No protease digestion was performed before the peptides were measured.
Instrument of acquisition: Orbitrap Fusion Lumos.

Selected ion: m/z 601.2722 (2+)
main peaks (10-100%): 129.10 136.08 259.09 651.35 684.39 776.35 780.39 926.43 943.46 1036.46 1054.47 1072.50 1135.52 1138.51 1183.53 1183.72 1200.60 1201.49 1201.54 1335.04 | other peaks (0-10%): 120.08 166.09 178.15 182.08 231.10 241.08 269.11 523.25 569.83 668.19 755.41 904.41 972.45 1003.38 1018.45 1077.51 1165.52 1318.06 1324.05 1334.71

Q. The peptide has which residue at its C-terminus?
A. Phenylalanine, written F.

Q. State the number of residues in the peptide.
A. 9 residues long.

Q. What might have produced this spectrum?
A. EEYEKKDNF
Confidence in the match: 0.99

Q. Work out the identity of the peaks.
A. 120.08 (imm F); 136.08 (imm Y); 166.09 (y(1)); 231.10 (a(2)); 241.08 (b(2)-H2O); 259.09 (b(2)); 523.25 (y(4)); 651.35 (y(5)); 780.39 (y(6)); 904.41 (b(7)-H2O); 926.43 (y(7)-NH3); 943.46 (y(7)); 1018.45 (b(8)-H2O); 1036.46 (b(8)); 1072.50 (y(8)); 1201.54 (prec)

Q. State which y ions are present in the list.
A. y1, y4, y5, y6, y7 and y8.